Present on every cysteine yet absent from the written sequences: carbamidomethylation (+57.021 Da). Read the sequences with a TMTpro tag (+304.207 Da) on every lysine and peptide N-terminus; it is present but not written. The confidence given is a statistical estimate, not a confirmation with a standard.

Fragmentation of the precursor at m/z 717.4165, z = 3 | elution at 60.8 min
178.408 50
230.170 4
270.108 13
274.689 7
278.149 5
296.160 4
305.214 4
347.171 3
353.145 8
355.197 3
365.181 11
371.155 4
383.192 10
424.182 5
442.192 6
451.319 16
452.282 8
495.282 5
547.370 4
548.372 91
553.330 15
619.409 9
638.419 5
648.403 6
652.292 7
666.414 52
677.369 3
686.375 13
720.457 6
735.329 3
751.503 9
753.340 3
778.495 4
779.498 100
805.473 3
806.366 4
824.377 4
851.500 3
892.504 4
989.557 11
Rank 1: FTLLPPTSPGDTAPK
Match confidence: 0.99
Formula: C87[13C]14H162N18[15N]4O28 | Precursor error: -0.2 ppm | From protein: Mannosyl-oligosaccharide glucosidase (MOGS, Q13724) | Position in protein: 242-256 | Order taken from the database: P5-S8, G10-D11
Ions assigned:
m/z 270.108: int(PGD)
m/z 274.689: y2++
m/z 278.149: int(PPT-H2O)
m/z 296.160: int(PPT)
m/z 305.214: cleaved tag
m/z 371.155: int(PGDT)
m/z 383.192: int(PPTS)
m/z 442.192: int(PGDTA)
m/z 451.319: y1
m/z 452.282: b1
m/z 495.282: y7++
m/z 548.372: y2
m/z 553.330: b2
m/z 619.409: y3
m/z 638.419: a3
m/z 648.403: b3-H2O
m/z 666.414: b3
m/z 677.369: y11-H2O++
m/z 686.375: y11++
m/z 720.457: y4
m/z 751.503: a4
m/z 779.498: b4
m/z 892.504: y6
m/z 989.557: y7

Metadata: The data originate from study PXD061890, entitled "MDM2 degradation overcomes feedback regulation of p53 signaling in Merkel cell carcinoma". Organism(s): Homo sapiens. Proteins were proteolysed with trypsin. Instrument: Orbitrap Fusion Lumos (fragmentation by HCD).